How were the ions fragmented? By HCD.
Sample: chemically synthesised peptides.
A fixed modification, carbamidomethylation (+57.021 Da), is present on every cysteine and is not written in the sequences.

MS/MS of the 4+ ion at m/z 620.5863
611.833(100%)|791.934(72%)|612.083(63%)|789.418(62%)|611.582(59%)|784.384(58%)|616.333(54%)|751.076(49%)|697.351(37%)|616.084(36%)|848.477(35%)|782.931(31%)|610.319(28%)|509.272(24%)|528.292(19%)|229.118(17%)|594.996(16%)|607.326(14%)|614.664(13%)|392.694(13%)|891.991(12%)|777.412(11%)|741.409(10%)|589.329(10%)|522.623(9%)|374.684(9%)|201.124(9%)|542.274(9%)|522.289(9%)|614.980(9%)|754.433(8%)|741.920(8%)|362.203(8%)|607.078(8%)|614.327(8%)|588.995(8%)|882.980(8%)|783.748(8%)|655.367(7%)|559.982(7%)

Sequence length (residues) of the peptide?
A total of 22 residues.

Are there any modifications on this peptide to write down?
No modifications to list.

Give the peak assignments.
  791.934 b14(2+)
  789.418 y21(3+)
  784.384 y7
  616.333 parent-NH3(4+)
  751.076 y20(3+)
  697.351 y6
  616.084 parent-H2O(4+)
  848.477 b15(2+)
  782.931 b14-H2O(2+)
  610.319 y5
  509.272 y4
  528.292 b14(3+)
  229.118 b2
  594.996 b16(3+)
  392.694 y7(2+)
  891.991 b16(2+)
  741.409 b13(2+)
  201.124 a2
  754.433 b7
  362.203 y3
  882.980 b16-H2O(2+)
  655.367 b6

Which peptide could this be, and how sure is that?
LDELALVKPRQSMTLSSTFTNK
Estimated confidence: 99%
Other contenders: -

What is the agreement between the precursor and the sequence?
Calculated m/z: 620.5861; error: +0.4 ppm.